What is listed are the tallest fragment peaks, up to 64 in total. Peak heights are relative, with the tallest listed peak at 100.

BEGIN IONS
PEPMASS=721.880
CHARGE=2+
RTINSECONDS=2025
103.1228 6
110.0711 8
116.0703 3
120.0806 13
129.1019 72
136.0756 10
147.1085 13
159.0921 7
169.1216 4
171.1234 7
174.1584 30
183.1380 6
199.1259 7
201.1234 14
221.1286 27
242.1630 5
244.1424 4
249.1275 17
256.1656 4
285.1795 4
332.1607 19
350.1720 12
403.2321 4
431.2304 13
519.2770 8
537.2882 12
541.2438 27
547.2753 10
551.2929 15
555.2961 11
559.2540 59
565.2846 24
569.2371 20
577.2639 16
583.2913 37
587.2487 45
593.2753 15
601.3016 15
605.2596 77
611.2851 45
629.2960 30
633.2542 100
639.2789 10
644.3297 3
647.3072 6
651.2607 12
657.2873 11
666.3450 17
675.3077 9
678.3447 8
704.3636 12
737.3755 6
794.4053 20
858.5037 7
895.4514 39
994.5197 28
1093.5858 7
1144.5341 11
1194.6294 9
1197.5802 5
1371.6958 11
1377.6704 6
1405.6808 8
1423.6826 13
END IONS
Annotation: 666.3450 is y6 | 737.3755 is y7 +A | 794.4053 is y8 +G | 895.4514 is y9 +T | 994.5197 is y10 +V | 1093.5858 is y11 +V | 1194.6294 is y12 +T | 249.1275 is b2 +TF | 350.1720 is b3 +T | 129.1019 is y1-H2O | 201.1234 is y2-NH3 | 332.1607 is b3-H2O | 431.2304 is b4-H2O | 221.1286 is a2 | 120.0806 is imm(F) | 136.0756 is imm(Y)
First choice: TFTVVTGAN[Deamidated]GYIAK
Est. probability: 90%
Explained intensity: 29% | Bonds covered: 7 of 13 | Order not fixed by the main ion series: T1-F2, N9-K14

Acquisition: The proteins underwent trypsin digestion.